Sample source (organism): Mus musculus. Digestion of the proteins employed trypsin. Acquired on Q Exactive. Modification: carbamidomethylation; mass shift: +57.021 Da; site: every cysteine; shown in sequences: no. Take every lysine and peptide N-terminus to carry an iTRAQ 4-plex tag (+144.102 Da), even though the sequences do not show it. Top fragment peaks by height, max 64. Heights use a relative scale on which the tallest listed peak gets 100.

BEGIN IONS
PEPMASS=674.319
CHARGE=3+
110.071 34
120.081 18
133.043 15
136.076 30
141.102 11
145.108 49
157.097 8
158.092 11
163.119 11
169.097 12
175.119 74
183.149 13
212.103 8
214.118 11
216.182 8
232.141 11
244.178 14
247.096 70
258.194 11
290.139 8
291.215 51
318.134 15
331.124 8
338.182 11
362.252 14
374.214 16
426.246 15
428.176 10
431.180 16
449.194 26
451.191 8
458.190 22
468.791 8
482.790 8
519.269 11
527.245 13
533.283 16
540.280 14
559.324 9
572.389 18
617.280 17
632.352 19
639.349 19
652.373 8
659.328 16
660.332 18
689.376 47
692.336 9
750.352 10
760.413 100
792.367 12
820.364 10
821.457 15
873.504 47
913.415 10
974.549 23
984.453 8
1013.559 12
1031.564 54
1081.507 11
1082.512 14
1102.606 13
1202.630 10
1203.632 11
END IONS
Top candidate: SPFGVQIGEACNPNACR 90%
Modified residues: only the fixed ones
Theoretical neutral mass: 2019.9377 Da
Protein: Filamin-B (Flnb, Q80X90)
Residues: 440-456
Peak identities: 120.081 (imm F), 133.043 (imm C(cam)), 145.108 (cleaved tag), 158.092 (y1-NH3), 175.119 (y1), 232.141 (b1), 533.283 (b4), 617.280 (y5), 632.352 (b5), 760.413 (b6)